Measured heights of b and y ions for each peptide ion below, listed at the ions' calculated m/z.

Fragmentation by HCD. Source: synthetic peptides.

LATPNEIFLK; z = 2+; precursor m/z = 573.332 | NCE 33
• 147.113 <26> y1
• 185.128 <73> b2
• 260.197 <13> y2
• 286.176 <17> b3
• 407.265 <25> y3
• 430.747 <81> y7 2+
• 481.271 <24> y8 2+
• 520.349 <13> y4
• 626.314 <1> b6
• 649.392 <14> y5
• 763.435 <32> y6
• 860.488 <100> y7
• 886.467 <2> b8
• 961.535 <33> y8
• 1032.572 <14> y9

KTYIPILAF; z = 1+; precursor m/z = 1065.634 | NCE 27
• 166.086 <1> y1
• 230.150 <4> b2
• 237.123 <2> y2
• 350.207 <10> y3
• 393.213 <3> b3
• 506.297 <59> b4
• 560.344 <100> y5
• 603.350 <9> b5
• 673.428 <10> y6
• 716.434 <33> b6
• 829.518 <56> b7
• 900.555 <53> b8

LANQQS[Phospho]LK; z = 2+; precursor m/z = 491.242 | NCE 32
• 147.113 <31> y1
• 185.128 <92> b2
• 260.197 <18> y2
• 299.171 <11> b3
• 399.181 <8> y6 2+
• 427.195 <17> y3
• 434.700 <3> y7 2+
• 555.254 <5> y4
• 797.355 <100> y6
• 868.392 <88> y7

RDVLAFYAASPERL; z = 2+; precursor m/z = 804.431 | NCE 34
• 272.135 <100> b2
• 288.203 <100> y2
• 371.204 <17> b3
• 433.232 <17> b7 2+
• 468.751 <17> b8 2+
• 514.298 <33> y4
• 555.325 <33> b5
• 672.367 <17> y6
• 702.393 <50> b6
• 738.883 <67> b13 2+
• 743.405 <33> y7
• 865.457 <50> b7
• 906.468 <50> y8
• 936.494 <50> b8
• 1007.531 <50> b9
• 1053.536 <50> y9
• 1094.563 <83> b10
• 1124.573 <67> y10
• 1237.658 <50> y11
• 1320.658 <50> b12
• 1336.726 <50> y12
• 1451.753 <33> y13

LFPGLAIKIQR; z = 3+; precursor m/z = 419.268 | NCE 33
• 175.119 <16> y1
• 208.634 <1> y3 2+
• 261.160 <13> b2
• 272.682 <7> y4 2+
• 303.178 <17> y2
• 329.224 <7> y5 2+
• 364.742 <15> y6 2+
• 416.262 <38> y3
• 421.285 <18> y7 2+
• 449.795 <50> y8 2+
• 498.322 <100> y9 2+
• 544.357 <66> y4
• 571.856 <4> y10 2+
• 657.441 <56> y5
• 728.478 <71> y6
• 841.562 <18> y7
• 898.583 <51> y8

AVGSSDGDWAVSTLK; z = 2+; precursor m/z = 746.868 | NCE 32
• 147.113 <16> y1
• 171.113 <77> b2
• 228.134 <22> b3
• 260.197 <14> y2
• 315.166 <8> b4
• 361.245 <17> y3
• 402.198 <2> b5
• 448.277 <82> y4
• 517.225 <1> b6
• 547.345 <45> y5
• 589.788 <2> y11 2+
• 618.382 <43> y6
• 689.274 <4> b8
• 804.461 <51> y7
• 875.353 <11> b9
• 919.488 <17> y8
• 946.390 <2> b10
• 976.510 <56> y9
• 1091.537 <44> y10
• 1178.569 <51> y11
• 1265.601 <21> y12
• 1322.622 <100> y13

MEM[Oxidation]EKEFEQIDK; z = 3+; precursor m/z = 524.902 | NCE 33
• 147.113 <76> y1
• 261.090 <49> b2
• 262.140 <97> y2
• 375.224 <38> y3
• 390.200 <3> y6 2+
• 408.126 <11> b3
• 503.282 <32> y4
• 518.769 <22> y8 2+
• 537.168 <5> b4
• 583.290 <14> y9 2+
• 599.741 <3> b9 2+
• 632.325 <41> y5
• 656.808 <100> y10 2+
• 721.329 <81> y11 2+
• 779.393 <46> y6
• 794.306 <8> b6
• 908.436 <35> y7
• 941.374 <5> b7
• 1036.531 <14> y8
• 1165.573 <8> y9

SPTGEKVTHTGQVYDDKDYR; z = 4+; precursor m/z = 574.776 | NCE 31
• 175.119 <10> y1
• 185.092 <24> b2
• 286.140 <4> b3
• 291.156 <14> y4 2+
• 338.182 <100> y2
• 348.669 <65> y5 2+
• 406.183 <4> y6 2+
• 453.209 <24> y3
• 469.241 <6> b9 2+
• 472.204 <4> b5
• 487.714 <7> y7 2+
• 499.564 <8> y12 3+
• 519.764 <12> b10 2+
• 537.249 <5> y8 2+
• 548.275 <3> b11 2+
• 566.269 <10> y14 3+
• 581.304 <9> y4
• 600.299 <3> b6
• 601.278 <3> y9 2+
• 608.967 <6> y15 3+
• 612.304 <19> b12 2+
• 629.789 <12> y10 2+
• 651.982 <2> y16 3+
• 653.641 <9> b18 3+
• 661.839 <17> b13 2+
• 670.989 <26> y17 3+
• 680.312 <21> y11 2+
• 696.331 <11> y5
• 704.671 <54> y18 3+
• 707.996 <3> b19 3+
• 737.022 <7> y19 3+
• 748.842 <11> y12 2+
• 799.366 <8> y13 2+
• 800.884 <17> b15 2+
• 811.358 <21> y6
• 848.900 <5> y14 2+
• 858.397 <4> b16 2+
• 912.947 <2> y15 2+
• 937.474 <2> b9
• 974.421 <19> y7
• 977.469 <2> y16 2+
• 1073.490 <5> y8
• 1258.570 <2> y10
• 1359.618 <2> y11

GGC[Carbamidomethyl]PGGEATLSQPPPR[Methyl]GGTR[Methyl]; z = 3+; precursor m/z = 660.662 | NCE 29
• 115.050 <1> b2
• 275.081 <15> b3
• 429.155 <2> b5
• 433.254 <8> y8 2+
• 497.283 <1> y9 2+
• 540.799 <10> y10 2+
• 597.341 <8> y11 2+
• 615.219 <2> b7
• 647.865 <15> y12 2+
• 683.383 <24> y13 2+
• 747.905 <7> y14 2+
• 776.416 <13> y15 2+
• 804.926 <19> y16 2+
• 853.453 <100> y17 2+

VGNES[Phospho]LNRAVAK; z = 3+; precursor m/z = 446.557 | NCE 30
• 147.113 <56> y1
• 157.097 <29> b2
• 218.150 <53> y2
• 271.140 <6> b3
• 317.218 <7> y3
• 329.703 <3> y6 2+
• 386.245 <9> y7 2+
• 469.745 <5> y8 2+
• 511.227 <5> b9 2+
• 591.287 <11> y10 2+
• 596.280 <6> b11 2+
• 619.798 <100> y11 2+
• 658.399 <14> y6
• 771.484 <9> y7
• 938.482 <7> y8
• 1021.446 <14> b9